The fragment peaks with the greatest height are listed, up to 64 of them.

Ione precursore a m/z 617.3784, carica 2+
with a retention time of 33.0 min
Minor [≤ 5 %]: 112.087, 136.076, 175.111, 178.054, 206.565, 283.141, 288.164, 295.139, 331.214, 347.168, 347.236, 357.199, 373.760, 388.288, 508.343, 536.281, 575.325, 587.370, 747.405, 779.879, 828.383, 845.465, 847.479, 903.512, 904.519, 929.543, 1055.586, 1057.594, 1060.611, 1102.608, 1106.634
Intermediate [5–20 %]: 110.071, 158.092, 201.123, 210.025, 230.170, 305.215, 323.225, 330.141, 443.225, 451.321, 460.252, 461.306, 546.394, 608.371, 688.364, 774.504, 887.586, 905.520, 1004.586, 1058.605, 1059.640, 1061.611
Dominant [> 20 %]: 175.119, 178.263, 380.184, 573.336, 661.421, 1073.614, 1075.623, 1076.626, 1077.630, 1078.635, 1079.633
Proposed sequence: IK[TMTpro]DILGDR
Confidence: secure
Elemental formula: C48[13C]7H97N13[15N]2O16; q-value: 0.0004; Source protein: Amine oxidase [flavin-containing] B (Maob, Q8BW75); Position in protein: 221-228; Organism: Mus musculus; Neutral mass: 1232.742 Da; Order not shown by the fragments: I1-K2, G6-D7
Labelled peaks: [(112.087, "immonium R-NH3"), (158.092, "y1-NH3"), (175.119, "y1"), (305.215, "whole tag"), (330.141, "y3-NH3"), (347.168, "y3"), (443.225, "y4-NH3"), (460.252, "y4"), (546.394, "b2"), (573.336, "y5"), (608.371, "precursor-H2O^2"), (661.421, "b3"), (688.364, "y6"), (774.504, "b4"), (887.586, "b5"), (1059.640, "b7")]

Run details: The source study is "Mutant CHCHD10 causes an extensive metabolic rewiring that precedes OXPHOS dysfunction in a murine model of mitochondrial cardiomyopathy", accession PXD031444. Source organism: Mus musculus. Experimental condition: material: heart. The sample was digested using trypsin. The measurements used Orbitrap Fusion Lumos as the mass spectrometer and HCD for fragmentation.